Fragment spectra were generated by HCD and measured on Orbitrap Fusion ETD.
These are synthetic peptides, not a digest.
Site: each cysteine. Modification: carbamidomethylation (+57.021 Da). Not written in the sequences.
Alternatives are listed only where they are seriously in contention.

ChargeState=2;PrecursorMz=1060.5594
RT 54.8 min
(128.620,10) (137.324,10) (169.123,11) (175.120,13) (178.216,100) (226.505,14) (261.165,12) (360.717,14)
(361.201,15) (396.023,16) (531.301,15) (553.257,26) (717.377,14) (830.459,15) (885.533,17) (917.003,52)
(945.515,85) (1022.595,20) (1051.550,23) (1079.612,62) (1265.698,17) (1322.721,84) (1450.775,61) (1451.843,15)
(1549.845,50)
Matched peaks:
175.120	y1 +R
361.201	y2 +W
531.301	y4 +AV
885.533	y7 +LLQ
1022.595	y8 +H
1079.612	y9 +G
1265.698	y10 +W
1322.721	y11 +G
1450.775	y12 +Q
1549.845	y13 +V
917.003	y16 2+ +PSV
945.515	y17 2+ +G
717.377	y12-NH3 2+
1051.550	parent-H2O 2+
Proposed sequence: TEGPSVVQGWGHLLQAVWR
Probability: 99%
PTMs: none
Elemental formula: C97H146N28O26
Theoretical neutral mass: 2119.0963 Da
Precursor error: +3.7 ppm
Intensity explained: 68%
Residues the ladder does not order: T1-E2, P4-V6, L13-Q15, A16-V17